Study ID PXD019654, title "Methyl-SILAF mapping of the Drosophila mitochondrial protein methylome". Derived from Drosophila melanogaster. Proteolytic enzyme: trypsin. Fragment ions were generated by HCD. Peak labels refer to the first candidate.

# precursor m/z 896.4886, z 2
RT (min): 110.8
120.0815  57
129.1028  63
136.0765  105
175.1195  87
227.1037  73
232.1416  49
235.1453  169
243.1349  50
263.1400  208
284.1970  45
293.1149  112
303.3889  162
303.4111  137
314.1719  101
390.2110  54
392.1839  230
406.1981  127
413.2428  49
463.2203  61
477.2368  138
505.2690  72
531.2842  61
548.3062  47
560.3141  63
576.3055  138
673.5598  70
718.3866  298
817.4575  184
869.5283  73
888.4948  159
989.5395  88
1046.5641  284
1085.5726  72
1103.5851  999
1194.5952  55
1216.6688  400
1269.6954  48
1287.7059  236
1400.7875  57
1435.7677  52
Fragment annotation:
  136.08 imm(Y)
  175.12 y1
  235.15 a2
  243.13 int(EL)
  263.14 b2
  293.11 int(YE)
  314.17 int(ELA)
  390.21 y3
  392.18 b3
  406.20 int(YEL)
  477.24 int(YELA)
  505.27 b4
  548.31 a5
  560.31 y5
  576.31 b5
  718.39 y7
  817.46 y8
  888.49 y9
  989.54 y10
  1046.56 y11
  1085.57 y12-H2O
  1103.59 y12
  1216.67 y13
  1269.70 y14-H2O
  1287.71 y14
  1400.79 y15
First choice: VYELALGGTAVGTGLNTR
Assignment confidence: 99%
Lower-ranked matches: none
Modified residues: none; Theoretical neutral mass: 1790.9527 Da; Precursor mass error: +5.6 ppm; Explained intensity: 82%; Cleavages seen: 13 of 17; Measured neutral mass: 1790.963 Da